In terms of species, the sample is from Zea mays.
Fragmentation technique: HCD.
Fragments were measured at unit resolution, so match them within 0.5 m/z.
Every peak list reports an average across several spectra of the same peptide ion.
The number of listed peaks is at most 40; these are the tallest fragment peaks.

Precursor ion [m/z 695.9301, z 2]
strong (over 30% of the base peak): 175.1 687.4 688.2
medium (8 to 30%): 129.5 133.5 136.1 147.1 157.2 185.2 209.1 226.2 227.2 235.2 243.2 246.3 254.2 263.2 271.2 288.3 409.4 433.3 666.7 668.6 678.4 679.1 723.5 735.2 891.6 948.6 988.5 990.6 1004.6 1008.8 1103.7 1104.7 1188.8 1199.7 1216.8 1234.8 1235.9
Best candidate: RPEIQVPALVLR
Confidence: confident, 99%
Close rivals: none found
Modifications: none
Calculated mass: 1389.8456 Da
Share of listed intensity explained: 52%
Bond coverage: 8 of 11
Order taken from the database: I4-V6, P7-A8
Interpreted peaks:
y1	175.1
y2	288.3
y6	668.6
y9	1008.8
y11	1234.8
b2	254.2
b6	723.5
b8	891.6
b9	1004.6
b10	1103.7
b11	1216.8
y1-H2O	157.2
y2-NH3	271.2
a2	226.2
a11	1188.8
precursor-H2O++	687.4
b10 iso1	1104.7
y11 iso1	1235.9